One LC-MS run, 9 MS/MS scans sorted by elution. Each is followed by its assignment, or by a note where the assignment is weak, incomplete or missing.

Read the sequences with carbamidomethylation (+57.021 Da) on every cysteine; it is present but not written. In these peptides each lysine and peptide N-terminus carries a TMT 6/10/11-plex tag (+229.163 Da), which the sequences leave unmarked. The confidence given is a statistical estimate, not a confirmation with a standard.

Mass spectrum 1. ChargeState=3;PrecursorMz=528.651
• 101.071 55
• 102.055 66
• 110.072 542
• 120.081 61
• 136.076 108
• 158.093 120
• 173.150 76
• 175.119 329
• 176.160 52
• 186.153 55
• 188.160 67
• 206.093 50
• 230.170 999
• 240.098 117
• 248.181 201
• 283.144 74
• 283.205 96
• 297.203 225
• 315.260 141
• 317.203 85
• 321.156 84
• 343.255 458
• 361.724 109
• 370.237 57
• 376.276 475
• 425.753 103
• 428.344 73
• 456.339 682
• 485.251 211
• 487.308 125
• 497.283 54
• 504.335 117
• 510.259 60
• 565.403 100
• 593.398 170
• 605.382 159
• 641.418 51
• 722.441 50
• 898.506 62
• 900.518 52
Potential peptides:
1. LLHEQQTQK picked at isotope +1	0.99
Cleavages seen: 8 of 8
Matched peaks: 101.071: immonium Q | 102.055: immonium E | 110.072: immonium H | 230.170: intact tag | 297.203: b3(2+) | 315.260: a1 | 343.255: b1 | 361.724: b4(2+) | 376.276: y1 | 425.753: b5(2+) | 428.344: a2 | 456.339: b2 | 487.308: y2-NH3 | 504.335: y2 | 565.403: a3 | 593.398: b3 | 605.382: y3 | 722.441: b4

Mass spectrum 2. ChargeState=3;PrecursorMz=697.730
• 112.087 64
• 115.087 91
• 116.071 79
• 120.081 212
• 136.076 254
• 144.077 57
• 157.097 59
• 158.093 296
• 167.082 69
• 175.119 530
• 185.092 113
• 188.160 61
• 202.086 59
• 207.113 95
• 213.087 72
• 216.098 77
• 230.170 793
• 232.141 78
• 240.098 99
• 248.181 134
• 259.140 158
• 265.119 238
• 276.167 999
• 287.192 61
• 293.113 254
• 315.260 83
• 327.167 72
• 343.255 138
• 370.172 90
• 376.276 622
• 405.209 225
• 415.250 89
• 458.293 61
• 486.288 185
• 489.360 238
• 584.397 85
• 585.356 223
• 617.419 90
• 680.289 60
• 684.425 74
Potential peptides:
1. SPSFASQVASAAPPSVK picked at isotope +2	0.55
2. RGAAGQPAAAEPTGPVRVR picked at isotope +1	0.15
More than one sequence is compatible with the scan.
Matched peaks (first sequence): 120.081: immonium F | 230.170: intact tag | 376.276: y1

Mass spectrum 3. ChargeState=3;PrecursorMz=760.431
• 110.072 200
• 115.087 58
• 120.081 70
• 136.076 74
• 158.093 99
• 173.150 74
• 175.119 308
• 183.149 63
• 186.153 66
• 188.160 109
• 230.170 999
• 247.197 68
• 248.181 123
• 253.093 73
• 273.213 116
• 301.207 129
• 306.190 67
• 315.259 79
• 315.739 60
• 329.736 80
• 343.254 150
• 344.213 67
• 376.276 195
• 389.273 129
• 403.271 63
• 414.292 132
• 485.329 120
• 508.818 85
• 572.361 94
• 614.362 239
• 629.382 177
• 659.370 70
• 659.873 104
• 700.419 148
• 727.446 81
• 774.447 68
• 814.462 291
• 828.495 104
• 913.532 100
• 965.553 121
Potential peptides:
1. LAASGANVVSVDHTLPISAAR picked at isotope +1	0.99
Cleavages seen: 13 of 20 | Source protein: Uroporphyrinogen decarboxylase (UROD1, R1G0H9) | Protein's organism: Emiliania huxleyi
Matched peaks: 110.072: immonium H | 158.093: y1-NH3 | 175.119: y1 | 230.170: intact tag | 253.093: internal DH | 315.259: a1 | 343.254: b1 | 414.292: b2 | 485.329: b3 | 572.361: b4 | 614.362: y6 | 629.382: b5 | 700.419: b6 | 727.446: y7 | 814.462: b7 | 828.495: y8 | 913.532: b8 | 965.553: y9

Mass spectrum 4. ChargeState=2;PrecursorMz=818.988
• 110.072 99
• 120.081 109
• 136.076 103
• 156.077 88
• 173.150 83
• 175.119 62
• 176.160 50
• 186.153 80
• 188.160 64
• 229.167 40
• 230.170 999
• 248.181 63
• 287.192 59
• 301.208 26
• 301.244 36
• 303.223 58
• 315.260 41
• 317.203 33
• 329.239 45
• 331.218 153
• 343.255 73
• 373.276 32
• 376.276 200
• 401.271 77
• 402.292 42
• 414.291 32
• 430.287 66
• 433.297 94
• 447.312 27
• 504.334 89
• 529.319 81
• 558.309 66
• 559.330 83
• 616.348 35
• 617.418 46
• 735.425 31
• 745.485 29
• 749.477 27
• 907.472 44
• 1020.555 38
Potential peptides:
1. VNDMVVPYLK picked at isotope +1	0.35
Matched peaks: 136.076: immonium Y | 230.170: intact tag | 301.244: a1 | 329.239: b1 | 376.276: y1 | 558.309: b3 | 749.477: y4

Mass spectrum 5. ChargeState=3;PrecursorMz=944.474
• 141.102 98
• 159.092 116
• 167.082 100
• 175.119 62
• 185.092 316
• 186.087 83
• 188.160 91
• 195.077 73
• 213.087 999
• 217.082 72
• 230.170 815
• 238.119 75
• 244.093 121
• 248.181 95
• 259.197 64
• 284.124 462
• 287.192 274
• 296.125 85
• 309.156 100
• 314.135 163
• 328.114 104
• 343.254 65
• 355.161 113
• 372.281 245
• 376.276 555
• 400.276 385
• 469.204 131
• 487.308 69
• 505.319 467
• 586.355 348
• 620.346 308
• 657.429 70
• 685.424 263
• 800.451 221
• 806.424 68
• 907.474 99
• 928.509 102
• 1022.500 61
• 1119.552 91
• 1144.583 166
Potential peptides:
1. GIWVDQTDPDAANVPDTWDEK picked at isotope +1	0.99
Cleavages seen: 14 of 20
Matched peaks: 159.092: immonium W | 185.092: internal DP-CO | 186.087: internal AN | 213.087: internal DP | 217.082: internal TD | 230.170: intact tag | 244.093: internal DQ | 259.197: a1 | 284.124: internal PDA | 287.192: b1 | 296.125: internal TDP-H2O | 314.135: internal TDP | 328.114: internal DPD | 355.161: internal PDAA | 372.281: a2 | 376.276: y1 | 400.276: b2 | 469.204: internal PDAAN | 487.308: y2-H2O | 505.319: y2 | 586.355: b3 | 620.346: y3 | 657.429: a4 | 685.424: b4 | 800.451: b5 | 806.424: y4 | 907.474: y5 | 928.509: b6 | 1022.500: y6 | 1119.552: y7 | 1144.583: b8

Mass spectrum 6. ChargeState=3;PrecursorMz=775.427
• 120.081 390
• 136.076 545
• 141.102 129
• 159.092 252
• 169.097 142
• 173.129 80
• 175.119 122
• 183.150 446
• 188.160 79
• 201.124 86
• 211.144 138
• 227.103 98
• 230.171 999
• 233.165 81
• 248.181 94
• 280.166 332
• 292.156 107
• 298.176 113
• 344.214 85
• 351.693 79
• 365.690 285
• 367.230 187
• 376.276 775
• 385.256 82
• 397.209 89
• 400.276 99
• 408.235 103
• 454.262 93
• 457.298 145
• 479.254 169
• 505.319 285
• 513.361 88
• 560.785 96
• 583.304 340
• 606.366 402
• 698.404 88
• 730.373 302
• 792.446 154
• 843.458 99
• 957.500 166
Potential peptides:
1. HSEFINYPISLWTEK picked at isotope +2	0.99
Cleavages seen: 11 of 14
Matched peaks: 120.081: immonium F | 136.076: immonium Y | 159.092: immonium W | 173.129: internal IS-CO | 183.150: internal PI-CO | 201.124: internal IS | 211.144: internal PI | 230.171: intact tag | 280.166: internal PIS-H2O | 292.156: b3(2+) | 298.176: internal PIS | 365.690: b4(2+) | 367.230: b1 | 376.276: y1 | 454.262: b2 | 479.254: b6(2+) | 505.319: y2 | 560.785: b7(2+) | 583.304: b3 | 606.366: y3 | 730.373: b4 | 792.446: y4 | 843.458: b5 | 957.500: b6

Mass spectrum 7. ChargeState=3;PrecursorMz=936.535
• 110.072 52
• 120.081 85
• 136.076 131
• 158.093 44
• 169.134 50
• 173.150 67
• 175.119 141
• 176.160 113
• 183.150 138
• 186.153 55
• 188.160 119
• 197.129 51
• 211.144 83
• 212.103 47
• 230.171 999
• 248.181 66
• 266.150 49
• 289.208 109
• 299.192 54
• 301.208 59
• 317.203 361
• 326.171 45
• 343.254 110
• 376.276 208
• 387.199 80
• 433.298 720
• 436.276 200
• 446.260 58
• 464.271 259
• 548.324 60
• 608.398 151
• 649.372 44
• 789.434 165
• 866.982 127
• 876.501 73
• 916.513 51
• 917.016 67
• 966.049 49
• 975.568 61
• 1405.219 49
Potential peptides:
1. SFPLDAGSEKLEVVLNTDGK picked at isotope +1	0.99
Cleavages seen: 10 of 19
Matched peaks: 120.081: immonium F | 183.150: internal PL-CO | 211.144: internal PL | 230.171: intact tag | 266.150: y3-NH3(2+) | 289.208: a1 | 317.203: b1 | 326.171: internal PLD | 376.276: y1 | 433.298: y2 | 436.276: a2 | 446.260: b2-H2O | 464.271: b2 | 548.324: y3 | 649.372: y4 | 789.434: b5 | 866.982: b12(2+) | 876.501: y6 | 916.513: b13(2+) | 917.016: b13(2+) isotope | 966.049: b14(2+) | 975.568: y7

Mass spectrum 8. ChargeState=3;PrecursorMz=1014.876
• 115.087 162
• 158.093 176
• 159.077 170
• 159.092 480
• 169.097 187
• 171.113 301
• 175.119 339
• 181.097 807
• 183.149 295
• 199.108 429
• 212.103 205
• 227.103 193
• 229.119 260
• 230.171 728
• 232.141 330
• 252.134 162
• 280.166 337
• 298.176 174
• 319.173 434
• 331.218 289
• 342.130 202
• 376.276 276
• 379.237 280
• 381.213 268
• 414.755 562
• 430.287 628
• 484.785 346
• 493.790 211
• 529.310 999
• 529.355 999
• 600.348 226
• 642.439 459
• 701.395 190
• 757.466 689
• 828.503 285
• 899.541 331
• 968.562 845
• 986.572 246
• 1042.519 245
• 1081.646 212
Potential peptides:
1. TVVIDAASIAPTVTWGTSPEDTAPISGR picked at isotope +1	0.99
Cleavages seen: 15 of 27
Matched peaks: 158.093: y1-NH3 | 159.077: internal AS | 159.092: immonium W | 169.097: internal AP | 171.113: internal PT-CO | 175.119: y1 | 181.097: internal PT-H2O | 199.108: internal PT | 227.103: internal PE | 229.119: internal ID | 230.171: intact tag | 232.141: y2 | 280.166: internal PTV-H2O | 298.176: internal PTV | 319.173: y3 | 331.218: b1 | 342.130: internal PED | 430.287: b2 | 529.310: y5 | 529.355: b3 | 600.348: y6 | 642.439: b4 | 701.395: y7 | 757.466: b5 | 828.503: b6 | 899.541: b7 | 968.562: b8-H2O | 986.572: b8 | 1042.519: y10 | 1081.646: b9-H2O

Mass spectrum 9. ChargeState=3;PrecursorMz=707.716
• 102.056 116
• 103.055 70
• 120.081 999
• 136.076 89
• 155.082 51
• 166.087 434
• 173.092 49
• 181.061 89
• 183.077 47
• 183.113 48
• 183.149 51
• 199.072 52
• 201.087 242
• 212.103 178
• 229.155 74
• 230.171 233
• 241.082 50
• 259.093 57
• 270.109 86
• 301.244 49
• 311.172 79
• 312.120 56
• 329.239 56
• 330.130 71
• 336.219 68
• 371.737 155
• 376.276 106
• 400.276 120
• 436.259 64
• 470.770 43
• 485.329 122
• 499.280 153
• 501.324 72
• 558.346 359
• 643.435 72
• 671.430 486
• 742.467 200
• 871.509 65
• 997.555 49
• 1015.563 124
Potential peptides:
1. VATGLAESGLLSAAEEAGVF	0.90
Cleavages seen: 9 of 19
Matched peaks: 102.056: immonium E | 120.081: immonium F | 155.082: internal AT-H2O | 166.087: y1 | 173.092: internal AT | 183.077: internal AE-H2O | 201.087: internal AE | 230.171: intact tag | 241.082: internal EE-H2O | 259.093: internal EE | 301.244: a1 | 312.120: internal AEE-H2O | 329.239: b1 | 330.130: internal AEE | 400.276: b2 | 501.324: b3 | 558.346: b4 | 643.435: a5 | 671.430: b5 | 742.467: b6 | 871.509: b7 | 997.555: b9-H2O | 1015.563: b9

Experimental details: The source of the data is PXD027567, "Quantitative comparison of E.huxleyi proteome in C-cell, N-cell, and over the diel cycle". Material from Emiliania huxleyi was analysed. enzyme=trypsin. Setup: Q Exactive HF, HCD.